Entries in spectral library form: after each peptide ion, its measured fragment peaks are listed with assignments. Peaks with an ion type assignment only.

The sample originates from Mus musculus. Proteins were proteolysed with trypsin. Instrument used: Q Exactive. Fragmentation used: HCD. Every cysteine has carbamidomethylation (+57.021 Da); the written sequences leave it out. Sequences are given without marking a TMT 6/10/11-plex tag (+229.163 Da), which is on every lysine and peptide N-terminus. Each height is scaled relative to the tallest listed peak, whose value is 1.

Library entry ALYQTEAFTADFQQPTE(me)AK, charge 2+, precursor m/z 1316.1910
mz[101.072]=0.023 (Q immonium)
mz[120.081]=0.143 (F immonium)
mz[136.076]=0.055 (Y immonium)
mz[173.093]=0.021 (internal-TA)
mz[230.171]=1.000 (intact tag)
mz[231.098]=0.022 (internal-TE)
mz[273.213]=0.319 (a1)
mz[276.135]=0.025 (internal-FQ)
mz[288.119]=0.036 (internal-TAD)
mz[292.130]=0.023 (internal-YQ)
mz[301.208]=0.739 (b1)
mz[324.156]=0.028 (internal-PTE(me)-H2O)
mz[342.167]=0.021 (internal-PTE(me))
mz[359.250]=0.022 (y1-NH3)
mz[376.276]=0.397 (y1)
mz[386.297]=0.180 (a2)
mz[414.292]=0.666 (b2)
mz[435.189]=0.032 (internal-FTAD)
mz[447.314]=0.266 (y2)
mz[549.361]=0.120 (a3)
mz[577.356]=0.330 (b3)
mz[590.372]=0.147 (y3)
mz[677.419]=0.076 (a4)
mz[691.416]=0.043 (y4)
mz[705.414]=0.326 (b4)
mz[770.459]=0.034 (y5-H2O)
mz[778.468]=0.037 (a5)
mz[788.472]=0.543 (y5)
mz[806.462]=0.127 (b5)
mz[898.517]=0.037 (y6-H2O)
mz[899.509]=0.100 (y6-NH3)
mz[907.506]=0.073 (a6)
mz[916.534]=0.062 (y6)
mz[917.495]=0.032 (b6-H2O)
mz[935.504]=0.240 (b6)
mz[1006.543]=0.188 (b7)
mz[1044.589]=0.021 (y7)
mz[1125.609]=0.027 (a8)
mz[1153.608]=0.045 (b8)
mz[1191.654]=0.045 (y8)
mz[1254.654]=0.028 (b9)
mz[1306.677]=0.025 (y9)
mz[1307.682]=0.026 (precursor-NH3++)
mz[1440.723]=0.053 (b11)
Match probability: 90%